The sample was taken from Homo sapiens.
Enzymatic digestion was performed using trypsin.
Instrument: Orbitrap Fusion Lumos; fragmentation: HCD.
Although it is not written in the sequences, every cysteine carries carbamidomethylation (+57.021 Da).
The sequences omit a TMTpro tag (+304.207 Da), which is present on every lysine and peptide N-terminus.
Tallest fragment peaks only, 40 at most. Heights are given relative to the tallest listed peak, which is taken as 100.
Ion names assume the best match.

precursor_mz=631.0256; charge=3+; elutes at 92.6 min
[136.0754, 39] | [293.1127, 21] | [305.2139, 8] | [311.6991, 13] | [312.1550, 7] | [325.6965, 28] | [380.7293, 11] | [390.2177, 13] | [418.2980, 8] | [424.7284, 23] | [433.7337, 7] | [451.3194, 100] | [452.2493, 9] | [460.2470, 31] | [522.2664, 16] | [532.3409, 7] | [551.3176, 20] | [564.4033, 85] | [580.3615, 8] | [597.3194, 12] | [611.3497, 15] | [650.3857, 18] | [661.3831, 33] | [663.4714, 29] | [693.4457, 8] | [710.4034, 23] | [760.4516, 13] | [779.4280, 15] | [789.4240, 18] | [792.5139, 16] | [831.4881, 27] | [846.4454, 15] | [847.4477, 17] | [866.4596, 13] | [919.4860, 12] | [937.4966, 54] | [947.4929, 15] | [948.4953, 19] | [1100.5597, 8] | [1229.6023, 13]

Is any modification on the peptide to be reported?
None to report.

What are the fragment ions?
y4 522.2664, y7 +PAV 789.4240, y8 +G 846.4454, y9 +T 947.4929, b1 +L 418.2980, b3 +EN 661.3831, b4 +V 760.4516, b5 +A 831.4881, imm(Y) 136.0754, cleaved tag 305.2139, y8 iso1 847.4477

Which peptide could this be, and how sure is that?
LENVAITGPAVPYSR
Probability: 98%
Probably mixed in: M[+15.9949]VVESAYEVIK (3+), giving y1 451.3194, b2 551.3176, y2 564.4033, b3 650.3857, y3 663.4714, b4 779.4280, y4 792.5139, b5 866.4596, b6 937.4966, b7 1100.5597, b8 1229.6023